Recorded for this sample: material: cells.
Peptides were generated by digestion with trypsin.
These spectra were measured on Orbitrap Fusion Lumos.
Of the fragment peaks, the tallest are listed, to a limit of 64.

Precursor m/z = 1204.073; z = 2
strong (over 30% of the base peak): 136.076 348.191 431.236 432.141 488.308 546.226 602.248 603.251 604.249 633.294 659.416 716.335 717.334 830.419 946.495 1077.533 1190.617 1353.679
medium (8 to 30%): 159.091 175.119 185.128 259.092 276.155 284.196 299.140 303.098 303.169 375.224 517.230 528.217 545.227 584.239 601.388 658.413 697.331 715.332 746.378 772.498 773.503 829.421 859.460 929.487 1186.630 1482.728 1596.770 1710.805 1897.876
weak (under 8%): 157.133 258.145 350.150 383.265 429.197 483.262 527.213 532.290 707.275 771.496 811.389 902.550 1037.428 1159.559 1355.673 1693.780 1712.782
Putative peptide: ALYYWNNEYIMSLISDNAAR (confident, 99%)
Modified residues: none
Molecular formula: C109H159N27O33S
Explained intensity: 35%
Stretches of unproven order: A1-L2, Y4-W5, S15-D16, N17-A19
Fragment assignments: 175.119 y1; 431.236 y4; 633.294 y6; 746.378 y7; 859.460 y8; 946.495 y9; 1077.533 y10; 1190.617 y11; 1353.679 y12; 1482.728 y13; 1596.770 y14; 1710.805 y15; 185.128 b2; 348.191 b3; 697.331 b5; 1693.780 y15-NH3; 1037.428 b8-NH3; 157.133 a2; 136.076 imm(Y); 159.091 imm(W)